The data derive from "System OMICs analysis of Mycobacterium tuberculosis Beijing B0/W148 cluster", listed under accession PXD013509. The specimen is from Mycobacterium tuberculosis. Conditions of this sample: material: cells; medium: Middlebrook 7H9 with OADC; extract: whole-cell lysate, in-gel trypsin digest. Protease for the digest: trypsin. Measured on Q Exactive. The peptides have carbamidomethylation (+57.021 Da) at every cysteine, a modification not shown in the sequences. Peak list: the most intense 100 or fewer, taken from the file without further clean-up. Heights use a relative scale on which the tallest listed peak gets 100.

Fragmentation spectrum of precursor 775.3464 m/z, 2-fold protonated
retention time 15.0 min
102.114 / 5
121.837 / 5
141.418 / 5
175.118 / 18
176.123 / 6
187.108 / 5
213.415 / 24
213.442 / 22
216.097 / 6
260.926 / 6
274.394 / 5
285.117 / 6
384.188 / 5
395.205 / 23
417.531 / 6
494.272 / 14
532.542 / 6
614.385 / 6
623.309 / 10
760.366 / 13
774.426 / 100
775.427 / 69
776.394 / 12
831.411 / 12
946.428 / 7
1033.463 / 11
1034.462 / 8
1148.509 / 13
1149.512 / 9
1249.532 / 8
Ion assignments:
| m/z | ion |
|---|---|
| 175.118 | y(1) +R |
| 395.205 | y(3) +GY |
| 494.272 | y(4) +V |
| 623.309 | y(5) +E |
| 760.366 | y(6) +H |
| 831.411 | y(7) +A |
| 946.428 | y(8) +D |
| 1033.463 | y(9) +S |
| 1148.509 | y(10) +D |
| 1249.532 | y(11) +T |
| 187.108 | b(2) +VS |
| 384.188 | b(4)-H2O |
| 216.097 | internal-NT |
| 176.123 | y(1) 13C |
| 1034.462 | y(9) 13C |
| 1149.512 | y(10) 13C |
Proposed peptides:
1) VSNTDSDAHEVGYR (prob. 0.99)
Mods: none
Formula: C63H96N20O26
Theoretical neutral mass: 1548.6805 Da
Cleavages seen: 11 of 13
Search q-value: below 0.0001
Neutral mass: 1548.678 Da
Order taken from the database: V1-S2, G12-Y13